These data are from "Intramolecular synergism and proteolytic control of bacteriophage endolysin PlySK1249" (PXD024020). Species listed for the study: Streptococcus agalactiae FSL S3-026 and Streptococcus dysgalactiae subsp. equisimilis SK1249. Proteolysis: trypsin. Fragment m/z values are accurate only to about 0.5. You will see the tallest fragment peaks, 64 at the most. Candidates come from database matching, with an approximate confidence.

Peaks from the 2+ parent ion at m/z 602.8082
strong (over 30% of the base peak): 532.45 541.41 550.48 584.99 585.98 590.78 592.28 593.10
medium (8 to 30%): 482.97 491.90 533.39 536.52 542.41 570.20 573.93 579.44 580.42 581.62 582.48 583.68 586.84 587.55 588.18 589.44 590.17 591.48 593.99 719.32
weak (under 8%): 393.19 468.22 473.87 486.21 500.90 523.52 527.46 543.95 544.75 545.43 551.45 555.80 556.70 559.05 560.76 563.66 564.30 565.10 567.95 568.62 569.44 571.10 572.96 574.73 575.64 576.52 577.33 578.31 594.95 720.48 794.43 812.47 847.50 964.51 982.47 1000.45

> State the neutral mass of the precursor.
Taking the proton mass 1.00728 off the m/z and then multiplying by 2 gives 1203.602 Da.

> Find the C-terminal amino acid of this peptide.
Serine (S)

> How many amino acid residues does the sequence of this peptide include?
A total of 11 residues.

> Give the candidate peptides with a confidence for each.
EEVKPTQTSVS
Confidence: high, 99%

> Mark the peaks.
393.19 y4; 468.22 b4-H2O; 486.21 b4; 550.48 b10^2+; 719.32 y7; 720.48 y7 iso1; 794.43 b7-H2O; 812.47 b7; 847.50 y8; 982.47 b9-H2O; 1000.45 b9

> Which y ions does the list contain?
y4, y7 and y8.